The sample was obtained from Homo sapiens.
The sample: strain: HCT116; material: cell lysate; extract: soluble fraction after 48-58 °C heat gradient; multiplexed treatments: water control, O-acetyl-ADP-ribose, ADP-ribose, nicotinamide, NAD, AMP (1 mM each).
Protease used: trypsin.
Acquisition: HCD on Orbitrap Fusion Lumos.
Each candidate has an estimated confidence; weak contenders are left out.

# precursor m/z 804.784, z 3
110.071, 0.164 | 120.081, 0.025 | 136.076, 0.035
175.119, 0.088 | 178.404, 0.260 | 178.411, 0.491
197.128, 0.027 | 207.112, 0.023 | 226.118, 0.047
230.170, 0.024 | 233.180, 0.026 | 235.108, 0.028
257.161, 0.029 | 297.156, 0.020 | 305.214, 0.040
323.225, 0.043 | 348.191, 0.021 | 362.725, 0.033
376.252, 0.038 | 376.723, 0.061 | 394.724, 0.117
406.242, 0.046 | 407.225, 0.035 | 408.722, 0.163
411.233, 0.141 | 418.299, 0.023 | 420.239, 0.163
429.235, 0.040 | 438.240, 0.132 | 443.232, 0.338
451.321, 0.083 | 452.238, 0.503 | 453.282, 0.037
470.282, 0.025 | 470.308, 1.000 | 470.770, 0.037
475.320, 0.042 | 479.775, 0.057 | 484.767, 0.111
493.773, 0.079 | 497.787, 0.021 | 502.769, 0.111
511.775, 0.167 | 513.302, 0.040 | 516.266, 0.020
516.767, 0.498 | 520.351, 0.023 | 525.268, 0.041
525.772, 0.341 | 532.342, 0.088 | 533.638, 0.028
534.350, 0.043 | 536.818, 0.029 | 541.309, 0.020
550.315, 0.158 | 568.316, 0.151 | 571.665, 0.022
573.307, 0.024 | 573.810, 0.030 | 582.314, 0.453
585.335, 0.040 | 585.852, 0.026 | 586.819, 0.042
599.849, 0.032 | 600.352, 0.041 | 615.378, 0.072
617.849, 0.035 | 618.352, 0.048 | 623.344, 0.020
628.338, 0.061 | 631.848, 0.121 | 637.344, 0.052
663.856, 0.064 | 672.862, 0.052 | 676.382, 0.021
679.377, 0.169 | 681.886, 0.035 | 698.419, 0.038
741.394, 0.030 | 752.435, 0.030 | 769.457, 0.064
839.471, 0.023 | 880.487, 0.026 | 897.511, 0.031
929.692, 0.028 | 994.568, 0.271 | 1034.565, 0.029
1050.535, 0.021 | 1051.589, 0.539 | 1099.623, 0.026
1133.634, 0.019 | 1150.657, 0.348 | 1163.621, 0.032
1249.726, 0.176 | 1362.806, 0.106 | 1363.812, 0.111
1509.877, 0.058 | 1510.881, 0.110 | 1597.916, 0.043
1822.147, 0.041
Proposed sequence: (tmtpro)-AVGM(ox)HSFLVVGPQALDPVVR
Posterior probability: 99%
Chemical formula: C103[13C]7H179N27[15N]2O29S
Calculated monoisotopic mass: 2411.3320 Da
Matched intensity: 65%
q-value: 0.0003
Order taken from the database: P17-V19
Peak annotations:
mz,ion
175.119,y(1)
470.308,y(4)
585.335,y(5)
698.419,y(6)
769.457,y(7)
897.511,y(8)
994.568,y(9)
497.787,y(9)^2
1051.589,y(10)
1150.657,y(11)
1249.726,y(12)
1362.806,y(13)
1509.877,y(14)
376.252,b(1)
475.320,b(2)
532.342,b(3)
679.377,b(4)
408.722,b(5)^2
452.238,b(6)^2
1050.535,b(7)
525.772,b(7)^2
1163.621,b(8)
582.314,b(8)^2
631.848,b(9)^2
257.161,y(2)-NH3
453.282,y(4)-NH3
752.435,y(7)-NH3
376.723,y(7)-NH3^2
880.487,y(8)-NH3
1034.565,y(10)-NH3
1133.634,y(11)-NH3
615.378,b(4)-CH4SO
839.471,b(6)-CH4SO
443.232,b(6)-H2O^2
516.767,b(7)-H2O^2
1099.623,b(8)-CH4SO
573.307,b(8)-H2O^2
197.128,internal PV
207.112,internal SF-CO
226.118,internal PQ
235.108,internal SF
297.156,internal PQA
348.191,internal SFL
525.268,internal PQALD
110.071,immonium H
120.081,immonium F
305.214,intact tag
573.810,b(8)-H2O^2 iso1
1363.812,y(13) iso1